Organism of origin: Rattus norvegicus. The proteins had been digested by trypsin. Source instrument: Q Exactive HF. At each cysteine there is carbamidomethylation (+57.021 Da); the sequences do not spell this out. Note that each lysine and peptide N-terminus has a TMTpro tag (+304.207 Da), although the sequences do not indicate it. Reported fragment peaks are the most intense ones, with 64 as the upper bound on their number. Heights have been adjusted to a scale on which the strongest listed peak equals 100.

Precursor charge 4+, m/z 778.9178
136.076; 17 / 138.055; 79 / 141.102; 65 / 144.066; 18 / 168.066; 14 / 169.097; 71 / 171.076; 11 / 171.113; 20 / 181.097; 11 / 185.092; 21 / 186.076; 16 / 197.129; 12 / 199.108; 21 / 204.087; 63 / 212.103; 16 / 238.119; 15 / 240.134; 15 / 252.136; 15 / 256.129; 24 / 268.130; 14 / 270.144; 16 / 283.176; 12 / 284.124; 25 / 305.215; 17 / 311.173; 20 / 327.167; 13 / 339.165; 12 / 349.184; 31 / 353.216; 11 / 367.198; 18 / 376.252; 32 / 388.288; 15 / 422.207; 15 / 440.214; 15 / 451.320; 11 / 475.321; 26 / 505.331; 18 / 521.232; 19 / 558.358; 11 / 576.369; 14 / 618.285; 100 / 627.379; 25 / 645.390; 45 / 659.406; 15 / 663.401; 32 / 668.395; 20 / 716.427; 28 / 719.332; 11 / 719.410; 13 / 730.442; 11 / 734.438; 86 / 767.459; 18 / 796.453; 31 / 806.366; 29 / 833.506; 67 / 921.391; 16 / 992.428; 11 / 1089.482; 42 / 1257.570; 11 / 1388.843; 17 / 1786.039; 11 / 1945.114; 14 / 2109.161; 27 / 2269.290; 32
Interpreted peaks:
y1 +K: 451.320
y5: 767.459
b2 +SL: 505.331
b3 +Y: 668.395
b4 +Q: 796.453
imm Y: 136.076
whole tag: 305.215
Suggested sequence: SLYQPGGVAPESLEYIEAHGTGTK
Match probability: 60%
Alternatives: something else (confidence 40%)
Precursor neutral mass: 3111.642 Da